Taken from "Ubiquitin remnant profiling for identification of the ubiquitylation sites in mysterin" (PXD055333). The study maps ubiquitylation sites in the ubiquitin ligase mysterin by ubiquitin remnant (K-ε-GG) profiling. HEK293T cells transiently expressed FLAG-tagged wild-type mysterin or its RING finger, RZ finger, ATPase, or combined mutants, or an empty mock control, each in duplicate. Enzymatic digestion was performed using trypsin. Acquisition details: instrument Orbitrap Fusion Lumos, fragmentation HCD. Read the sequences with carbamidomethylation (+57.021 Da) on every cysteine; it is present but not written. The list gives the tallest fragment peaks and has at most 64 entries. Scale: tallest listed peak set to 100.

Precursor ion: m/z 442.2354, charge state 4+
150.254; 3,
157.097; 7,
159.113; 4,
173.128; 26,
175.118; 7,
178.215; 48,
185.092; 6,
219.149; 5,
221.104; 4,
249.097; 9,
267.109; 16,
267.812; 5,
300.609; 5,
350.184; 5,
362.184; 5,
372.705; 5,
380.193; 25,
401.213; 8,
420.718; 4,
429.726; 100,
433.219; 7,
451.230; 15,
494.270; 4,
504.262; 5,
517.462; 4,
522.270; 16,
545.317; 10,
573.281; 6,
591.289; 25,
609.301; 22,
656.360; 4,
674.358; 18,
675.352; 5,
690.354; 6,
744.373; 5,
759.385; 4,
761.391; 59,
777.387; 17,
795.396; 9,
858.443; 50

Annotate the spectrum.
175.118 (y1 +R), 545.317 (y3 +K[GG]Q), 674.358 (y4 +E), 761.391 (y5 +S), 858.443 (y6 +P), 429.726 (y6^2), 267.109 (b2 +EH), 380.193 (b3 +I), 451.230 (b4 +A), 522.270 (b5 +A), 609.301 (b6 +S), 795.396 (b8 +VS), 420.718 (y6-H2O^2), 249.097 (b2-H2O), 362.184 (b3-H2O), 433.219 (b4-H2O), 504.262 (b5-H2O), 591.289 (b6-H2O), 690.354 (b7-H2O), 777.387 (b8-H2O), 494.270 (b10-H2O^2), 157.097 (PS-CO internal), 185.092 (PS internal)

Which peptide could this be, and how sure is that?
EHIAASVSIPSEK[GG]QR 99%